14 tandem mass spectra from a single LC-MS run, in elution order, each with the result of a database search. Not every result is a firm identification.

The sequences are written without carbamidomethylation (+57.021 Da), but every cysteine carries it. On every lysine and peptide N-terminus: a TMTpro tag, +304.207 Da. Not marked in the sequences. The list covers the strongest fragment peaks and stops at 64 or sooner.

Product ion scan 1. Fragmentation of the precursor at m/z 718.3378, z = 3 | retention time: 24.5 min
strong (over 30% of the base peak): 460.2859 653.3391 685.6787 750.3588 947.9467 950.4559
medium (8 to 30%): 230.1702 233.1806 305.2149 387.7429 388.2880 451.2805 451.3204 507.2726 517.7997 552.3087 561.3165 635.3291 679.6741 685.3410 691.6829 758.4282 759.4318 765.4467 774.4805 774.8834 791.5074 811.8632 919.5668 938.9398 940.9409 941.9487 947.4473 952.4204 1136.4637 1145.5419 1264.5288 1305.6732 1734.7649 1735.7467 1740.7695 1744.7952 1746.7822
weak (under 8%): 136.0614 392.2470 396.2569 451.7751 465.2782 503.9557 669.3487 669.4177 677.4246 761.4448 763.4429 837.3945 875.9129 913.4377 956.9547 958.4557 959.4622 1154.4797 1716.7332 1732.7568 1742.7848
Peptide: SDQDSDS(+79.97)DQPSRK (prob. 0.98)
Modified residues: phosphorylation on S7 | Calculated monoisotopic mass: 2151.9931 Da | Explained intensity: 53% | Bond coverage: 10 of 12 | Order taken from the database: P10-R12
Assignments:
- 451.3204: y1
- 791.5074: y4
- 396.2569: y4++
- 919.5668: y5
- 460.2859: y5++
- 517.7997: y6++
- 392.2470: b1
- 507.2726: b2
- 635.3291: b3
- 750.3588: b4
- 837.3945: b5
- 952.4204: b6
- 677.4246: y3-NH3
- 774.4805: y4-NH3
- 387.7429: y4-NH3++
- 451.2805: y5-H2O++
- 451.7751: y5-NH3++
- 552.3087: y7-H3PO4++
- 1305.6732: y9-H3PO4
- 653.3391: y9-H3PO4++
- 774.8834: y11-H3PO4++
- 1136.4637: b8-H3PO4
- 1264.5288: b9-H3PO4
- 685.6787: p-H3PO4+++
- 305.2149: cleaved tag

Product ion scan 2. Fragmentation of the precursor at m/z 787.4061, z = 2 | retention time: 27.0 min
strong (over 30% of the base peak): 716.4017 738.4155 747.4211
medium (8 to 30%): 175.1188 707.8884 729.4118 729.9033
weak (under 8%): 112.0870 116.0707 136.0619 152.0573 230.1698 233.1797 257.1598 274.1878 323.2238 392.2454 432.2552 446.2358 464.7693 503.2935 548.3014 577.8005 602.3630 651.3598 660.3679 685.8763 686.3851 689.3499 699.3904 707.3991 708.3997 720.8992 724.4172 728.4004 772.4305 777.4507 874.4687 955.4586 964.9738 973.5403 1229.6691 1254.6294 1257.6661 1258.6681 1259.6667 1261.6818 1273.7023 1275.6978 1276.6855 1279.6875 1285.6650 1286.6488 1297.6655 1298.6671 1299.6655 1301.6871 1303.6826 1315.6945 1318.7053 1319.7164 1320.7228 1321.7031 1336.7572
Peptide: NERTS(+79.97)VAGTVR (prob. 0.75); alternatively NERT(+79.97)SVAGTVR (prob. 0.20)
Positional isomers that this scan does not fully resolve.
Assignments (top candidate):
- 175.1188: y1
- 274.1878: y2
- 432.2552: y4
- 503.2935: y5
- 602.3630: y6
- 548.3014: b2
- 257.1598: y2-NH3
- 772.4305: y8-H3PO4
- 464.7693: y9-H3PO4++
- 686.3851: b3-H2O
- 874.4687: b5-H3PO4
- 973.5403: b6-H3PO4
- 651.3598: b10-H3PO4++
- 738.4155: p-H3PO4++
- 112.0870: R-NH3 immonium

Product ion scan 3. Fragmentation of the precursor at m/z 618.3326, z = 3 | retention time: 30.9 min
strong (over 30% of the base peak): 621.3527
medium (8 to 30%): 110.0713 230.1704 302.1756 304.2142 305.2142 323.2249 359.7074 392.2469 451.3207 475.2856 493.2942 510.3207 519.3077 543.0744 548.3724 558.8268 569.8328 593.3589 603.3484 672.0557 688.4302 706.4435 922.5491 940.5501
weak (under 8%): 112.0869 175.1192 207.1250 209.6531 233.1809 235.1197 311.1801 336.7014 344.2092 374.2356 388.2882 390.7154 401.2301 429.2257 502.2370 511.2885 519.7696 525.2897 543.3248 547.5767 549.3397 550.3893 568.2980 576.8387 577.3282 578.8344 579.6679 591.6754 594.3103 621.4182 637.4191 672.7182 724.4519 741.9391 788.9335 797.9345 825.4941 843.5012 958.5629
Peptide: STQPPPHS(+79.97)SVK (prob. 0.90); alternatively STQPPPHSS(+79.97)VK (prob. 0.10)
Positional isomers that this scan does not fully resolve.
Modified residues: phosphorylation on S8 | Calculated monoisotopic mass: 1851.9741 Da | Explained intensity: 52% | Bond coverage: 9 of 10 | Order taken from the database: P6-H7
Assignments (top candidate):
- 451.3207: y1
- 550.3893: y2
- 637.4191: y3
- 519.7696: y6++
- 568.2980: y7++
- 392.2469: b1
- 493.2942: b2
- 621.3527: b3
- 525.2897: b7++
- 706.4435: y4-H3PO4
- 843.5012: y5-H3PO4
- 940.5501: y6-H3PO4
- 519.3077: y7-H3PO4++
- 475.2856: b2-H2O
- 603.3484: b3-H2O
- 593.3589: a3
- 207.1250: internal PH-CO
- 235.1197: internal PH
- 429.2257: internal PPPH
- 110.0713: H immonium
- 305.2142: cleaved tag

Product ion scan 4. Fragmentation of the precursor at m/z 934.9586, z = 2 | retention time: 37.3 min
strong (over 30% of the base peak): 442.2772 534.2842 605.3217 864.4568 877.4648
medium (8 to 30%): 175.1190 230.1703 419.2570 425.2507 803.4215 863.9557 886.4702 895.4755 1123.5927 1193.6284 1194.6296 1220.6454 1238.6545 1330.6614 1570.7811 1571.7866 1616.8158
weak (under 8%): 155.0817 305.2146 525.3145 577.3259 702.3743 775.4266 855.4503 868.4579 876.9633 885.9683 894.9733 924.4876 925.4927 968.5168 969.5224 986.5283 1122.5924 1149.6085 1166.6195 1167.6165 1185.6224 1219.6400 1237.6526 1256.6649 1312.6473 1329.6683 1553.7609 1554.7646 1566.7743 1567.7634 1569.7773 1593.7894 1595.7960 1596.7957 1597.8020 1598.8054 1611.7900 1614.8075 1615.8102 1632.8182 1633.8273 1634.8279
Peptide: NDAPTPGTSTT(+79.97)PGLR (prob. 0.90)
Modified residues: phosphorylation on T11 | Calculated monoisotopic mass: 1867.9002 Da | Explained intensity: 42% | Bond coverage: 7 of 14 | Order taken from the database: P6-T11, P12-L14
Assignments:
- 175.1190: y1
- 442.2772: y4
- 419.2570: b1
- 534.2842: b2
- 605.3217: b3
- 702.3743: b4
- 803.4215: b5
- 425.2507: y4-NH3
- 525.3145: y5-H3PO4
- 968.5168: y10-H3PO4
- 1166.6195: y12-H3PO4
- 1237.6526: y13-H3PO4
- 1329.6683: b11-H3PO4
- 577.3259: a3
- 775.4266: a5
- 885.9683: p-H3PO4++
- 155.0817: internal PG
- 305.2146: cleaved tag
- 969.5224: y10-H3PO4 isotope

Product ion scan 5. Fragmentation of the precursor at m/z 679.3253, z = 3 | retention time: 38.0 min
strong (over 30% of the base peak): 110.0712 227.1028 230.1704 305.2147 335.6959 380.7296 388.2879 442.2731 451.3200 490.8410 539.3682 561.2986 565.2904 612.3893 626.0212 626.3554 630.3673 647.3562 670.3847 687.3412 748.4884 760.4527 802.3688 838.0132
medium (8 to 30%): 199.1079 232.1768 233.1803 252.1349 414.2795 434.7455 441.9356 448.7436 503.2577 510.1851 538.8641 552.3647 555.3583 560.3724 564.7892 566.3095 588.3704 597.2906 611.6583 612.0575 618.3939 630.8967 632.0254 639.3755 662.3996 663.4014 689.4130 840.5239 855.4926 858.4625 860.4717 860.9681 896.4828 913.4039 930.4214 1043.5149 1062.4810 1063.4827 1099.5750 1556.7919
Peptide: HNSY(+79.97)TCEATHK (prob. 0.75); alternatively HNS(+79.97)YTCEATHK (prob. 0.20)
Positional isomers that this scan does not fully resolve.
Assignments (top candidate):
- 451.3200: y1
- 588.3704: y2
- 689.4130: y3
- 760.4527: y4
- 380.7296: y4++
- 442.2731: b1
- 414.2795: a1
- 110.0712: H immonium

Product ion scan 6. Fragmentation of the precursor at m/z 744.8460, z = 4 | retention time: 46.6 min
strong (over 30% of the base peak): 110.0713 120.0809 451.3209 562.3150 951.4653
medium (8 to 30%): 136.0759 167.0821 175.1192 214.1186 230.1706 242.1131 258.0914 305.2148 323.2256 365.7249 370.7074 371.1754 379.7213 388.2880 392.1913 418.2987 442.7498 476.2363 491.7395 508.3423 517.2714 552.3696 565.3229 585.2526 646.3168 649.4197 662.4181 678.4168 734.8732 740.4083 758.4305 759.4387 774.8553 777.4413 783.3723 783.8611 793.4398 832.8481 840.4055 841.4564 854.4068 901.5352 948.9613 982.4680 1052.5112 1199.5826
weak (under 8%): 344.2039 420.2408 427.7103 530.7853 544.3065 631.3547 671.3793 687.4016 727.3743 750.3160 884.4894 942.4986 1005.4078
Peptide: TSS(+79.97)PRS(+79.97)PPSSSEIFTPAHEENVR (prob. 0.60); alternatively T(+79.97)SSPRS(+79.97)PPSSSEIFTPAHEENVR (prob. 0.20); alternatively TS(+79.97)SPRS(+79.97)PPSSSEIFTPAHEENVR (prob. 0.15)
Positional isomers that this scan does not fully resolve.
Assignments (top candidate):
- 175.1192: y1
- 517.2714: y4
- 646.3168: y5
- 783.3723: y6
- 392.1913: y6++
- 854.4068: y7
- 427.7103: y7++
- 951.4653: y8
- 476.2363: y8++
- 1052.5112: y9
- 1199.5826: y10
- 948.9613: y17++
- 832.8481: b12++
- 562.3150: b3-H3PO4
- 982.4680: b6-H3PO4
- 491.7395: b6-H3PO4++
- 783.8611: b12-H3PO4++
- 840.4055: b13-H3PO4++
- 214.1186: internal NV
- 585.2526: internal PPSSSE
- 110.0713: H immonium
- 120.0809: F immonium
- 305.2148: cleaved tag

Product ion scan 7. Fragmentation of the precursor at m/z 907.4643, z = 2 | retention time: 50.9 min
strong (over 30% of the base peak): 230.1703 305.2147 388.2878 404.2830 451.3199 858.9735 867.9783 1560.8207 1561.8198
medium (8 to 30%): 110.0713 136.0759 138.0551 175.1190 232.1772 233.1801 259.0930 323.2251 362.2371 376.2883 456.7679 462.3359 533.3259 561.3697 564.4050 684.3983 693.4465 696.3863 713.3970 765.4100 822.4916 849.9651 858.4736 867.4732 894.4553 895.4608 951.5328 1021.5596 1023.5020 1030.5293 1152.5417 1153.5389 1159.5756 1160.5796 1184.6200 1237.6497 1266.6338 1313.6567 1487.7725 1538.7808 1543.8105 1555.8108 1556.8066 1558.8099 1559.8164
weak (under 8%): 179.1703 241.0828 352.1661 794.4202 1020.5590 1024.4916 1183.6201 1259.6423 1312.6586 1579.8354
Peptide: VEYS(+79.97)EEELK (prob. 0.99)
Modified residues: phosphorylation on S4 | Calculated monoisotopic mass: 1812.9044 Da | Explained intensity: 36% | Bond coverage: 8 of 8 | Order taken from the database: none
Assignments:
- 451.3199: y1
- 564.4050: y2
- 693.4465: y3
- 822.4916: y4
- 951.5328: y5
- 404.2830: b1
- 533.3259: b2
- 696.3863: b3
- 1020.5590: y6-H3PO4
- 1183.6201: y7-H3PO4
- 1312.6586: y8-H3PO4
- 765.4100: b4-H3PO4
- 894.4553: b5-H3PO4
- 1023.5020: b6-H3PO4
- 1152.5417: b7-H3PO4
- 376.2883: a1
- 858.4736: p-H3PO4++
- 136.0759: Y immonium
- 305.2147: cleaved tag
- 1021.5596: y6-H3PO4 isotope
- 1153.5389: b7-H3PO4 isotope

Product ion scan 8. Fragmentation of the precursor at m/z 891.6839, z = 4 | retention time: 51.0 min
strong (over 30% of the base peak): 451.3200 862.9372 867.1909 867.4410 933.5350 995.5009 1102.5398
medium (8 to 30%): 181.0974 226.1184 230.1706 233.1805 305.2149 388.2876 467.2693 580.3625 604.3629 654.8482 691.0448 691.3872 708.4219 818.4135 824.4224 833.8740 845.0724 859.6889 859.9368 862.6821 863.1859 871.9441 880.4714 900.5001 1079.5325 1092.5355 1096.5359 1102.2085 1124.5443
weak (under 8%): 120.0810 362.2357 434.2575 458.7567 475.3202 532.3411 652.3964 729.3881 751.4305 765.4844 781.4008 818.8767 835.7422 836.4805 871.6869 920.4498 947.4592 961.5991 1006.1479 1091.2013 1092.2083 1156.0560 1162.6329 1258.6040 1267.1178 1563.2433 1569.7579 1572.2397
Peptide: GIEFEDESS(+79.97)DRDARPALETQPQQEK (prob. 0.50); alternatively GIEFEDES(+79.97)SDRDARPALETQPQQEK (prob. 0.45)
Positional isomers that this scan does not fully resolve.
Assignments (top candidate):
- 451.3200: y1
- 580.3625: y2
- 708.4219: y3
- 836.4805: y4
- 933.5350: y5
- 467.2693: y5++
- 1162.6329: y7
- 900.5001: y13++
- 691.0448: y15+++
- 729.3881: y16+++
- 362.2357: b1
- 475.3202: b2
- 604.3629: b3
- 751.4305: b4
- 880.4714: b5
- 995.5009: b6
- 1124.5443: b7
- 458.7567: y5-NH3++
- 833.8740: b12-H3PO4++
- 1267.1178: b20-H3PO4++
- 867.1909: p-H3PO4++++
- 226.1184: internal QP
- 120.0810: F immonium
- 305.2149: cleaved tag
- 867.4410: p-H3PO4++++ isotope

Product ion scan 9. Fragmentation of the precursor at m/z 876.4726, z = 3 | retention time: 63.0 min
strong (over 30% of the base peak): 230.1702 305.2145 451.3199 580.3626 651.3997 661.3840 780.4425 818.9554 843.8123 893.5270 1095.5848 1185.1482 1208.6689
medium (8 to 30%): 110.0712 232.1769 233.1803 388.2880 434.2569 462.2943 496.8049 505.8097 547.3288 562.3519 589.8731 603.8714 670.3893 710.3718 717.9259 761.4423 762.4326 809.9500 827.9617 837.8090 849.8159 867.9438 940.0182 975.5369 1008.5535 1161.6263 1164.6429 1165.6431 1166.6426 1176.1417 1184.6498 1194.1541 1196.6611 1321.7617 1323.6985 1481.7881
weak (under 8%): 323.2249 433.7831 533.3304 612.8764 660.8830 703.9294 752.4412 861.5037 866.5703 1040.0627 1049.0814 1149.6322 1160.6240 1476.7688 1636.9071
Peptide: EKGS(+79.97)TLDLSDLEAEK (prob. 0.80); alternatively EKGST(+79.97)LDLSDLEAEK (prob. 0.20)
Positional isomers that this scan does not fully resolve.
Assignments (top candidate):
- 451.3199: y1
- 580.3626: y2
- 651.3997: y3
- 780.4425: y4
- 893.5270: y5
- 1008.5535: y6
- 1095.5848: y7
- 1208.6689: y8
- 1323.6985: y9
- 434.2569: b1
- 433.7831: b2++
- 462.2943: b3++
- 710.3718: b7++
- 867.9438: b10++
- 562.3519: y2-H2O
- 762.4326: y4-H2O
- 496.8049: b4-H3PO4++
- 547.3288: b5-H3PO4++
- 603.8714: b6-H3PO4++
- 1321.7617: b7-H3PO4
- 661.3840: b7-H3PO4++
- 717.9259: b8-H3PO4++
- 761.4423: b9-H3PO4++
- 1636.9071: b10-H3PO4
- 818.9554: b10-H3PO4++
- 940.0182: b12-H3PO4++
- 975.5369: b13-H3PO4++
- 1040.0627: b14-H3PO4++
- 843.8123: p-H3PO4+++
- 305.2145: cleaved tag

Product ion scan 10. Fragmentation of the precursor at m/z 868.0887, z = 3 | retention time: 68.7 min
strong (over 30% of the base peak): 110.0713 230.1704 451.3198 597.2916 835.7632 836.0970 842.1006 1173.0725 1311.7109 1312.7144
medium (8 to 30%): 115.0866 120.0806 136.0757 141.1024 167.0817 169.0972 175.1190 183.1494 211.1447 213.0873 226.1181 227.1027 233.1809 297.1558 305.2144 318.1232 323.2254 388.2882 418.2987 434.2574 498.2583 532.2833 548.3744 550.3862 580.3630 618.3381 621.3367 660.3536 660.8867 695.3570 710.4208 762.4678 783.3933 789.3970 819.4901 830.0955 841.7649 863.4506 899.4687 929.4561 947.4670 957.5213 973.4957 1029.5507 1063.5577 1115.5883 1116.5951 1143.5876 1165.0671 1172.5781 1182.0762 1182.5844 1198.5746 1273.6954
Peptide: QGMSMRES(+79.97)PVSAPLEGLICR (prob. 0.85)
Modified residues: phosphorylation on S8 | Calculated monoisotopic mass: 2601.2439 Da | Explained intensity: 26% | Bond coverage: 7 of 19 | Order taken from the database: Q1-M3, S4-R6, E7-S8, P9-V10, S11-A12, P13-E15, G16-C19
Assignments:
- 175.1190: y1
- 618.3381: y5
- 957.5213: y8
- 1115.5883: y10
- 1311.7109: y12
- 621.3367: b3
- 498.2583: b6++
- 318.1232: y2-NH3
- 597.2916: b8-H3PO4++
- 695.3570: b10-H3PO4++
- 305.2144: cleaved tag
- 1116.5951: y10 isotope
- 1312.7144: y12 isotope

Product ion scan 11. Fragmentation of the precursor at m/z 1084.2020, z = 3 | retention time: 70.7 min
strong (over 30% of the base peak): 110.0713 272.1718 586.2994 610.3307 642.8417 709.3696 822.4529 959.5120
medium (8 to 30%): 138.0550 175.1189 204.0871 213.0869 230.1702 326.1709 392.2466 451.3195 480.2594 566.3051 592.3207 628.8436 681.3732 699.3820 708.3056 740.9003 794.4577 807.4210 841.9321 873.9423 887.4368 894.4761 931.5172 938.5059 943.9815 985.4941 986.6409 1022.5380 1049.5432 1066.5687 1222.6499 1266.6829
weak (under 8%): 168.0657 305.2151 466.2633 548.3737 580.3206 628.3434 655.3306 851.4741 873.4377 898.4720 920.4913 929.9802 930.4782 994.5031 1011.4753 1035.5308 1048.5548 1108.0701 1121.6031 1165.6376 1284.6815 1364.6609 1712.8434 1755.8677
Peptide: SSTELHPDLLTDCLTVQSLQPATS(+79.97)PR (prob. 0.95)
Modified residues: phosphorylation on S24 | Calculated monoisotopic mass: 3249.5913 Da | Explained intensity: 75% | Bond coverage: 16 of 25 | Order taken from the database: S2-T3, P7-D8, T11-D12, V16-Q17, S18-Q20, P21-S24
Assignments:
- 175.1189: y1
- 272.1718: y2
- 708.3056: y6
- 1364.6609: y12
- 392.2466: b1
- 580.3206: b3
- 709.3696: b4
- 822.4529: b5
- 959.5120: b6
- 480.2594: b6++
- 586.2994: b8++
- 1284.6815: b9
- 642.8417: b9++
- 699.3820: b10++
- 807.4210: b12++
- 887.4368: b13++
- 943.9815: b14++
- 994.5031: b15++
- 1108.0701: b17++
- 610.3307: y6-H3PO4
- 851.4741: y8-H3PO4
- 938.5059: y9-H3PO4
- 1066.5687: y10-H3PO4
- 1165.6376: y11-H3PO4
- 740.9003: b11-H2O++
- 1755.8677: b13-H2O
- 985.4941: b15-H2O++
- 681.3732: a4
- 794.4577: a5
- 931.5172: a6
- 213.0869: internal PD
- 326.1709: internal PDL
- 655.3306: internal PDLLTD
- 110.0713: H immonium
- 305.2151: cleaved tag

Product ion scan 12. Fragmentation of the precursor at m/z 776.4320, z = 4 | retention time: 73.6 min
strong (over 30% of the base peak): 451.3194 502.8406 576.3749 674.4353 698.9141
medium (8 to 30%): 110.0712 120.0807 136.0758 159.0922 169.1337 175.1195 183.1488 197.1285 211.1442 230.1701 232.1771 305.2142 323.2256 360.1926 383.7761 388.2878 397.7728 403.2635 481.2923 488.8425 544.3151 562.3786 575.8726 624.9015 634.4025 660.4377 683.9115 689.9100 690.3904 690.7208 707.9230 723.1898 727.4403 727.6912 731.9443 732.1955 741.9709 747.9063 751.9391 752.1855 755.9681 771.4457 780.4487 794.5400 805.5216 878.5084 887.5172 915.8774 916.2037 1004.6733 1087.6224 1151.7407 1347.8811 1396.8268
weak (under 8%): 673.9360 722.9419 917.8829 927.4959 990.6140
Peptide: GKPIFPVYPLVGS(+79.97)SS(+79.97)PTRK (prob. 0.70); alternatively GKPIFPVYPLVGS(+79.97)S(+79.97)SPTRK (prob. 0.20); alternatively GKPIFPVYPLVGSS(+79.97)S(+79.97)PTRK (prob. 0.05)
Positional isomers that this scan does not fully resolve.
Assignments (top candidate):
- 451.3194: y1
- 805.5216: y4
- 403.2635: y4++
- 794.5400: b2
- 397.7728: b2++
- 1004.6733: b4
- 502.8406: b4++
- 1151.7407: b5
- 576.3749: b5++
- 624.9015: b6++
- 674.4353: b7++
- 755.9681: b8++
- 481.2923: y6-H3PO4++
- 747.9063: y11-H3PO4++
- 927.4959: y14-H3PO4++
- 751.9391: p-H3PO4++++
- 169.1337: internal PV-CO
- 183.1488: internal PI-CO
- 197.1285: internal PV
- 211.1442: internal PI
- 360.1926: internal PVY
- 120.0807: F immonium
- 136.0758: Y immonium
- 305.2142: cleaved tag
- 752.1855: p-H3PO4++++ isotope

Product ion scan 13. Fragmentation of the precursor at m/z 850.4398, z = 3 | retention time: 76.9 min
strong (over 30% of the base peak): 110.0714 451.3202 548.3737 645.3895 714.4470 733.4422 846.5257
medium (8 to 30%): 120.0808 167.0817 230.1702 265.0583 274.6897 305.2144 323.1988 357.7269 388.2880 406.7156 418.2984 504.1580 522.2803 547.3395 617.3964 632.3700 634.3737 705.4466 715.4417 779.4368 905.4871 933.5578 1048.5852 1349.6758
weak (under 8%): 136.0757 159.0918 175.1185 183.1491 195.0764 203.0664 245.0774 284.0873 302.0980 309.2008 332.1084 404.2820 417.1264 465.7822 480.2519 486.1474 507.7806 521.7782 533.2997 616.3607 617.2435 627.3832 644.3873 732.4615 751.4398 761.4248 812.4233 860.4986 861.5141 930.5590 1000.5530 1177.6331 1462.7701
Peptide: LESVISDEGDLQFPS(+79.97)PK (prob. 0.99)
Modified residues: phosphorylation on S15 | Calculated monoisotopic mass: 2548.2959 Da | Explained intensity: 60% | Bond coverage: 14 of 16 | Order taken from the database: G9-D10, P14-S15
Assignments:
- 451.3202: y1
- 548.3737: y2
- 274.6897: y2++
- 812.4233: y4
- 406.7156: y4++
- 480.2519: y5++
- 418.2984: b1
- 547.3395: b2
- 634.3737: b3
- 733.4422: b4
- 846.5257: b5
- 933.5578: b6
- 1048.5852: b7
- 1177.6331: b8
- 1349.6758: b10
- 1462.7701: b11
- 617.3964: y3-H3PO4
- 309.2008: y3-H3PO4++
- 714.4470: y4-H3PO4
- 357.7269: y4-H3PO4++
- 861.5141: y5-H3PO4
- 616.3607: b3-H2O
- 705.4466: a4
- 203.0664: internal SD
- 245.0774: internal DE
- 265.0583: internal PS(+79.97)
- 284.0873: internal DEG-H2O
- 302.0980: internal DEG
- 332.1084: internal SDE
- 417.1264: internal DEGD
- 120.0808: F immonium
- 305.2144: cleaved tag

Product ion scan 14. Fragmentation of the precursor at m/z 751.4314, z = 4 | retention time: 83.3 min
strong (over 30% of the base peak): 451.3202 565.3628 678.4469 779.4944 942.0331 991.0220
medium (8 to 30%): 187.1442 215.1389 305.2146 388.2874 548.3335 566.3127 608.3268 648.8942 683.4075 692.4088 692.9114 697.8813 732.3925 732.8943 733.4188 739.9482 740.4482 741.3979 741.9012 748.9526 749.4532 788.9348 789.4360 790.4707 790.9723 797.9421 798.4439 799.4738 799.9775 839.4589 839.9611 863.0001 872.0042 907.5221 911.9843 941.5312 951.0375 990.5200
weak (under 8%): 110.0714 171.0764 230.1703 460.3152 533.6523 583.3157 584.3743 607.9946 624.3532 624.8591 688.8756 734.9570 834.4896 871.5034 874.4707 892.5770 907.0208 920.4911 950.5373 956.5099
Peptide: KLS(+79.97)FTESLTSGASLLTLNK (prob. 0.95)
Modified residues: phosphorylation on S3 | Calculated monoisotopic mass: 3001.6922 Da | Explained intensity: 75% | Bond coverage: 9 of 18 | Order taken from the database: K1-E6, T9-G11, A12-L14
Assignments:
- 451.3202: y1
- 565.3628: y2
- 678.4469: y3
- 779.4944: y4
- 892.5770: y5
- 697.8813: b6++
- 741.3979: b7++
- 797.9421: b8++
- 920.4911: b11++
- 548.3335: y2-NH3
- 460.3152: b3-H3PO4++
- 584.3743: b5-H3PO4++
- 624.3532: b5-H2O++
- 648.8942: b6-H3PO4++
- 688.8756: b6-H2O++
- 692.4088: b7-H3PO4++
- 732.3925: b7-H2O++
- 748.9526: b8-H3PO4++
- 788.9348: b8-H2O++
- 799.4738: b9-H3PO4++
- 839.4589: b9-H2O++
- 871.5034: b11-H3PO4++
- 911.9843: b11-NH3++
- 907.0208: b12-H3PO4++
- 950.5373: b13-H3PO4++
- 990.5200: b13-H2O++
- 187.1442: internal LT-CO
- 215.1389: internal LT
- 305.2146: cleaved tag
- 624.8591: b5-H2O++ isotope
- 692.9114: b7-H3PO4++ isotope
- 732.8943: b7-H2O++ isotope
- 741.9012: b7++ isotope
- 749.4532: b8-H3PO4++ isotope
- 789.4360: b8-H2O++ isotope
- 798.4439: b8++ isotope
- 799.9775: b9-H3PO4++ isotope
- 839.9611: b9-H2O++ isotope
- 907.5221: b12-H3PO4++ isotope
- 951.0375: b13-H3PO4++ isotope
- 991.0220: b13-H2O++ isotope

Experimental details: Biological source: Homo sapiens. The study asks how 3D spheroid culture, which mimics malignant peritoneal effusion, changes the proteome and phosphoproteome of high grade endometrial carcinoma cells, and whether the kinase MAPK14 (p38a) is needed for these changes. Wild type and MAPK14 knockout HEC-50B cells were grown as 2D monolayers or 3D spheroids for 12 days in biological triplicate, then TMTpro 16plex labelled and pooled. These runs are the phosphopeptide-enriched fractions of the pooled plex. CSK lysis, reduction/alkylation, LysC/trypsin digestion, TMTpro 16plex labelling, pooling, high pH reversed-phase fractionation, Fe-NTA phosphopeptide enrichment; nanoLC on Aurora C18, 100 min gradient, Orbitrap Exploris 480 turboTMTpro, HCD. Conditions of this sample: strain: HEC-50B; material: cells; time: 12 days culture; extract: phosphopeptides (Fe-NTA enrichment); mixed conditions: wild type and MAPK14 knockout, 2D monolayer and 3D spheroid; fraction: 4. The enzyme used for digestion was trypsin. The measurements used Orbitrap Exploris 480 as the mass spectrometer and HCD for fragmentation.